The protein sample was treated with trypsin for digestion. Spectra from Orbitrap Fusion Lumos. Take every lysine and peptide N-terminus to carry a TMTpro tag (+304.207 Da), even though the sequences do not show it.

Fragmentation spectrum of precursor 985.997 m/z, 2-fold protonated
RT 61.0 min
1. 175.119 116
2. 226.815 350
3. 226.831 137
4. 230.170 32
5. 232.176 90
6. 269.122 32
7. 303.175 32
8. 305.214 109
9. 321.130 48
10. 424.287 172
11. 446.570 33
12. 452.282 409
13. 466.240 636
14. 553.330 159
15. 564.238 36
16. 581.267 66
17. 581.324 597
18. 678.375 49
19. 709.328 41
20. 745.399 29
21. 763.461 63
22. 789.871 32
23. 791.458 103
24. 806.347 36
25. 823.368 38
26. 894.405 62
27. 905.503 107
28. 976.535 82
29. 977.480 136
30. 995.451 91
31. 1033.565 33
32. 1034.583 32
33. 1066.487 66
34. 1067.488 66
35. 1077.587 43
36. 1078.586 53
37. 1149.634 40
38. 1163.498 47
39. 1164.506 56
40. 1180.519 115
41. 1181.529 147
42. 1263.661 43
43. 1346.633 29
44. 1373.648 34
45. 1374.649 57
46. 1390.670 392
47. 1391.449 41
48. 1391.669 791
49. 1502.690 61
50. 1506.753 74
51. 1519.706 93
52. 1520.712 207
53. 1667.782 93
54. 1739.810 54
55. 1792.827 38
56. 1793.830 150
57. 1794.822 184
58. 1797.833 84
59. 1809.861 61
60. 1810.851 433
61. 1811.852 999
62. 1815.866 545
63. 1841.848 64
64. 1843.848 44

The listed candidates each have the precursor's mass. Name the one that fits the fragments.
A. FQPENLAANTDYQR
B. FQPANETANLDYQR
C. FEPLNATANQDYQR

Answer: C
Matched ions (b and y): 8 for A, 7 for B and 19 for C.

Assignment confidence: 99%
Labelled peaks: y1 = 175.119 | y2 = 303.175 | intact tag = 305.214 | a1 = 424.287 | b1 = 452.282 | y3 = 466.240 | a2 = 553.330 | y4-17 = 564.238 | y4 = 581.267 | b2 = 581.324 | b3 = 678.375 | y5 = 709.328 | a4 = 763.461 | b4 = 791.458 | y6-17 = 806.347 | y6 = 823.368 | y7 = 894.405 | b5 = 905.503 | b6 = 976.535 | prec-17^2 = 977.480 | y8 = 995.451 | y9 = 1066.487 | y9 13C = 1067.488 | b7 = 1077.587 | b7 13C = 1078.586 | y10-17 = 1163.498 | y10-17 13C = 1164.506 | y10 = 1180.519 | y10 13C = 1181.529 | y12-17 = 1373.648 | y12-17 13C = 1374.649 | y12 = 1390.670 | y13-17 = 1502.690 | y13 = 1519.706